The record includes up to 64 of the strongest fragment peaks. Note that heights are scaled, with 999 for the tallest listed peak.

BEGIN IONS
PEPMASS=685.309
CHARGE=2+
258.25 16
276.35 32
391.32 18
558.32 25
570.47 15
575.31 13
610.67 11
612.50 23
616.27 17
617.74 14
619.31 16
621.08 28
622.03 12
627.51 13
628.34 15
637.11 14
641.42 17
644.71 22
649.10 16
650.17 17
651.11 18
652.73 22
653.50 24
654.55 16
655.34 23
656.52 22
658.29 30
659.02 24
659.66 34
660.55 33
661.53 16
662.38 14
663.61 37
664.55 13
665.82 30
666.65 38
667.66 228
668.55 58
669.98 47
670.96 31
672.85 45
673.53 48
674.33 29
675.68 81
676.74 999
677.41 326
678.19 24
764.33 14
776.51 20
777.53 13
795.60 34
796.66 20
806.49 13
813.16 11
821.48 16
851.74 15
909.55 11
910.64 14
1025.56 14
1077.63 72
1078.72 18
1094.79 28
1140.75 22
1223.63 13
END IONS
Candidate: QTDDDYLKDEK (confidence 99%)
Chemical formula: C57H88N14O25 | Monoisotopic mass: 1368.6045 Da | Cleavages seen: 3 of 10 | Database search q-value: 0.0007 | Protein match: protein-serine/threonine phosphatase (SELMODRAFT_146683, D8RFG6) | Species: Selaginella moellendorffii | Residues the ladder does not order: Q1-T2, Y6-D9, E10-K11
Explained peaks: 276.35 = y2, 558.32 = b5-NH3, 676.74 = precursor-H2O(2+), 795.60 = y6, 796.66 = y6 M+1, 1077.63 = b9-NH3, 1078.72 = b9-NH3 M+1, 1094.79 = b9, 1140.75 = y9

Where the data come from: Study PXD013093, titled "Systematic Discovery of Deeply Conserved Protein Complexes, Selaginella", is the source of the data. Organism of origin: Selaginella moellendorffii. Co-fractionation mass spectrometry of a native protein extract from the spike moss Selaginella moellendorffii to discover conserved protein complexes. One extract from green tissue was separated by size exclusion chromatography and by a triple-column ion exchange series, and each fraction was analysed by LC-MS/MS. Native extract in Tris/NaCl/NP40 buffer; SEC or triple-column ion exchange (PolyWax, PolyWax, PolyCAT) HPLC fractionation; SP3 or ultrafiltration buffer exchange, reduction/alkylation, trypsin digest, C18 desalting; 75 min data-dependent LC-MS/MS on Orbitrap Fusion/Lumos. The sample: run type: fraction series; material: green tissue; extract: native protein extract, size exclusion chromatography; fraction: SEC fraction 26. Protease for the digest: trypsin. MS used: Orbitrap Fusion Lumos. Fragment m/z values are accurate only to about 0.5.